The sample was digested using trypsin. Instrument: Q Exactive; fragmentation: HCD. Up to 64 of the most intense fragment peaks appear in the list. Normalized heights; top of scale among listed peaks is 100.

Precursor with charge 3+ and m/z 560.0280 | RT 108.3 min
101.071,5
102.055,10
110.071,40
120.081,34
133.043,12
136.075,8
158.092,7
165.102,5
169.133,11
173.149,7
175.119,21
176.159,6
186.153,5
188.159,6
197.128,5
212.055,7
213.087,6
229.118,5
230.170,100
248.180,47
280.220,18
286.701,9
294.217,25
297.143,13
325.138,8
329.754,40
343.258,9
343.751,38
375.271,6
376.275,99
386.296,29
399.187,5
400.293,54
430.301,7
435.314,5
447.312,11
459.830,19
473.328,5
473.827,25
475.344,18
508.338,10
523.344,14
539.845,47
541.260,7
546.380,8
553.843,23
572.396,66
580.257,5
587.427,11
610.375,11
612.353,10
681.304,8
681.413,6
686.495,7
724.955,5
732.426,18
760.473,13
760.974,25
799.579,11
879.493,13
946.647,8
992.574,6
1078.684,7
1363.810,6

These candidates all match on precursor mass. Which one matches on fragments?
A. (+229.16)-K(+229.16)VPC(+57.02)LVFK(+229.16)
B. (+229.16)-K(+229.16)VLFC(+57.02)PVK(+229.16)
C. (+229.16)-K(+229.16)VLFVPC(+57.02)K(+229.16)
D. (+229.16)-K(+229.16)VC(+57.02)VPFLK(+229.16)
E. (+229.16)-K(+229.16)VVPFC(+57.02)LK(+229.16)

The peptide is (+229.16)-K(+229.16)VLFC(+57.02)PVK(+229.16) (B). Matched b and y ion counts: 7 for A, 16 for B, 12 for C, 6 for D and 6 for E.

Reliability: firm, 99%
Fragment matches: 376.275 is y1; 475.344 is y2; 572.396 is y3; 286.701 is y3++; 732.426 is y4; 879.493 is y5; 992.574 is y6; 587.427 is b1; 294.217 is b1++; 686.495 is b2; 343.751 is b2++; 799.579 is b3; 400.293 is b3++; 946.647 is b4; 473.827 is b4++; 553.843 is b5++; 169.133 is PV-CO internal; 197.128 is PV internal; 120.081 is imm(F); 133.043 is imm(C(cam)); 230.170 is cleaved tag